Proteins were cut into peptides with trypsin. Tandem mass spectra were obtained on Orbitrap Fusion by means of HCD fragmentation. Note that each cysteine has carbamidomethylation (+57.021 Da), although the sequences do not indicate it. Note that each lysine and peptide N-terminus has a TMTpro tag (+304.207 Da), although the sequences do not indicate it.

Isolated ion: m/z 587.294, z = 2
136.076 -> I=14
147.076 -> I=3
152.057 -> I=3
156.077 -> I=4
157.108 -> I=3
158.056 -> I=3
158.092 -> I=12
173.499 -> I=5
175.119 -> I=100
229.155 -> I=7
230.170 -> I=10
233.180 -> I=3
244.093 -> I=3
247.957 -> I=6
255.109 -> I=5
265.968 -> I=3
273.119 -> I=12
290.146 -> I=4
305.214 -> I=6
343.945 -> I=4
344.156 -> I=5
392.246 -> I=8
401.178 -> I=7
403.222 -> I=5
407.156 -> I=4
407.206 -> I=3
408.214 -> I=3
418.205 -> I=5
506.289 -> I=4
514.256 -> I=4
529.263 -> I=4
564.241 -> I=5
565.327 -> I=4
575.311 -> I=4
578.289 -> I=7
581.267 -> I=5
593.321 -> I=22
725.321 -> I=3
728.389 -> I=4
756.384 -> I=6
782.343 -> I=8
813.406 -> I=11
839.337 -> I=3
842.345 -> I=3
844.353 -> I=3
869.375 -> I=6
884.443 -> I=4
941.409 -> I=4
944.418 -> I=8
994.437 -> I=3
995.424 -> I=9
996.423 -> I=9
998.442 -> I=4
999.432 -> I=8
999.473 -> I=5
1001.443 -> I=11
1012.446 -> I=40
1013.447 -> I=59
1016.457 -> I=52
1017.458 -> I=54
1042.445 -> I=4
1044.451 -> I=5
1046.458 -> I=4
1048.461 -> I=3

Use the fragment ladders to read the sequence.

The 2+ precursor ion, m/z 587.294, has neutral mass 1172.573 Da.

y series, reading in from the C-terminus, initial value water plus a proton (19.018):
y1 175.119: +156.101 = R
y2 290.146: +115.027 = D
y? 418.205: +128.059 = possibly Q, or A + G (order not shown)
y? 581.267: +163.062 = Y
y? 725.321: +144.054 = possibly G + S (order not shown)
y? 782.343: +57.022 = G
Whole peptide (MH+) minus the last y ion: 391.24 = S with the terminal +304.21

b series, read from the N-terminus, starting from a proton (1.007):
b1 392.246: +391.239 = S with the terminal +304.21
b? 506.289: +114.043 = maybe N, or G + G
b? 593.321: +87.032 = S
b? 756.384: +163.063 = Y
b? 813.406: +57.022 = G
b? 884.443: +71.037 = A
b? 999.473: +115.030 = D
End of the b ladder to MH+ - H2O: 156.10 = R

The complement of y 725.321 lies 57.02 from b 506.289: G

Peptide matched to the spectrum: SGGSYGADR, computed mass 1172.575 Da.

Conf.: very high
Peak assignments: 136.076 Imm-Y | 157.108 y1-H2O | 158.092 y1-NH3 | 175.119 y1 | 244.093 int. GAD | 273.119 y2-NH3 | 290.146 y2 | 305.214 tag ion | 344.156 y3-NH3 | 392.246 b1 | 401.178 y4-NH3 | 407.156 int. YGAD | 418.205 y4 | 506.289 b3 | 564.241 y5-NH3 | 565.327 a4 | 575.311 b4-H2O | 578.289 parent-H2O^2+ | 581.267 y5 | 593.321 b4 | 725.321 y7 | 728.389 a5 | 756.384 b5 | 782.343 y8 | 813.406 b6 | 884.443 b7 | 999.473 b8